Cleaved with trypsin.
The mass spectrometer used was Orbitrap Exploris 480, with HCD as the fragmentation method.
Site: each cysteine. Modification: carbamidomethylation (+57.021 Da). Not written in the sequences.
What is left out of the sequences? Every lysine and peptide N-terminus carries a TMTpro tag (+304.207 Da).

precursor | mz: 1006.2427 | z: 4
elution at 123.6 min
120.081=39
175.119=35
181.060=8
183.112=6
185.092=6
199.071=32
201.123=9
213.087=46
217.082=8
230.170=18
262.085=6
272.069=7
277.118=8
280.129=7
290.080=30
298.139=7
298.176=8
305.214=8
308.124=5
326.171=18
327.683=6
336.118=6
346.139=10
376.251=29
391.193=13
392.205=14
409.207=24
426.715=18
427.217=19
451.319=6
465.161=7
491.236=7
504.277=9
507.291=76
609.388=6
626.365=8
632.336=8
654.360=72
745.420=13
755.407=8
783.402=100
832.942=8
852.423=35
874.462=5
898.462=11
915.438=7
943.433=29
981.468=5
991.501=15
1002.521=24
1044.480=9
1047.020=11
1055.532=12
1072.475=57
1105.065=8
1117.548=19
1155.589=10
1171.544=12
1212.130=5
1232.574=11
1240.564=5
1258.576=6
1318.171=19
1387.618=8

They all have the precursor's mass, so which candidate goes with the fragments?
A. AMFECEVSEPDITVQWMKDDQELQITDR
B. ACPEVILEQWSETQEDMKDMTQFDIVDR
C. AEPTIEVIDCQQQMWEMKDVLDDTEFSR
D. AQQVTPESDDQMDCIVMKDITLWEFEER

Answer: A
The b and y ions that match come to 26 for A, 2 for B, 2 for C and 2 for D.

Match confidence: very strong
Annotation: imm F 120.081, y1 175.119, internal TV-18 183.112, internal PD-28 185.092, internal SE-18 199.071, internal TV 201.123, internal PD 213.087, internal SE 217.082, internal EC-28 262.085, internal EC-18 272.069, internal FE 277.118, internal EC 290.080, intact tag 305.214, internal PDI 326.171, b1 376.251, y3 391.193, internal PDIT 427.217, y4 504.277, b2 507.291, a3 626.365, y5 632.336, b3 654.360, y6 745.420, a4 755.407, b4 783.402, y11^2 832.942, y7 874.462, y12^2 898.462, a5 915.438, b5 943.433, y13^2 991.501, y8 1002.521, a6 1044.480, y14-17^2 1047.020, y14^2 1055.532, b6 1072.475, y15^2 1105.065, y9 1117.548, y16^2 1155.589, b7 1171.544, y17^2 1212.130, y10 1232.574, b8-18 1240.564, b8 1258.576, y19^2 1318.171, b9 1387.618